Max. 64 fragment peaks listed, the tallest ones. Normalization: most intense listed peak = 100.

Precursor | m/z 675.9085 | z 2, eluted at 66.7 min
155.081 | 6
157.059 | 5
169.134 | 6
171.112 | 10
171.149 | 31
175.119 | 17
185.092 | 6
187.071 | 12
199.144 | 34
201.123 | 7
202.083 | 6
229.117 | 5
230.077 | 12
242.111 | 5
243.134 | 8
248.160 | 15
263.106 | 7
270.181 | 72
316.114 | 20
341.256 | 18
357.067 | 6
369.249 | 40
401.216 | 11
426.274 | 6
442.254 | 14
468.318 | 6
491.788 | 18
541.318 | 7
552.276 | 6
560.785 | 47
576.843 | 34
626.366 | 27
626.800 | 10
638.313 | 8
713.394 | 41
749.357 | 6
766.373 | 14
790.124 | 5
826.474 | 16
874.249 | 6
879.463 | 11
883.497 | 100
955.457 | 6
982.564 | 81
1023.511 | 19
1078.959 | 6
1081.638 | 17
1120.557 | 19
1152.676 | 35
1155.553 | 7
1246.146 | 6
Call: VVAVVGISPKPER
Match probability: 99%
Mods: none | Chemical formula: C61H107N17O17 | Monoisotopic mass: 1349.8031 Da | Bonds covered: 9 of 12 | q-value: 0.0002 | Protein match: CoA-binding domain-containing protein (aq_1869, O67717) | Position in protein: 19-31 | Organism: Aquifex aeolicus | Residues the ladder does not order: P9-K10, P11-E12
Identified fragments:
883.497	y8
982.564	y9
270.181	b3
713.394	y6
369.249	b4
1152.676	y11
199.144	b2
576.843	y11^2
171.149	a2
626.366	y5
341.256	a4
491.788	y9^2
1081.638	y10
175.119	y1
826.474	y7
442.254	y8^2
401.216	y3
171.112	int(VA)
541.318	y10^2
201.123	int(IS)
185.092	int(SP)
468.318	b5
426.274	int(ISPK)

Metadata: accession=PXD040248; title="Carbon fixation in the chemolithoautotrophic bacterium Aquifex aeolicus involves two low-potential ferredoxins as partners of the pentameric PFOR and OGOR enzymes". The analysed material came from Aquifex aeolicus. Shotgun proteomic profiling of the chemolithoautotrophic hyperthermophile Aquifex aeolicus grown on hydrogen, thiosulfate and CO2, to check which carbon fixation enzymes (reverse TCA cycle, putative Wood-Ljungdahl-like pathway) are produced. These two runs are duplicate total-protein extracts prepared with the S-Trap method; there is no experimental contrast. Sample conditions: strain: VF5; material: cells; medium: SME mineral medium with thiosulfate under H2/CO2; time: late exponential phase; extract: total protein extract (5% SDS), S-Trap digestion. The digesting enzyme was trypsin. The mass spectrometer used was Q Exactive, with HCD as the fragmentation method.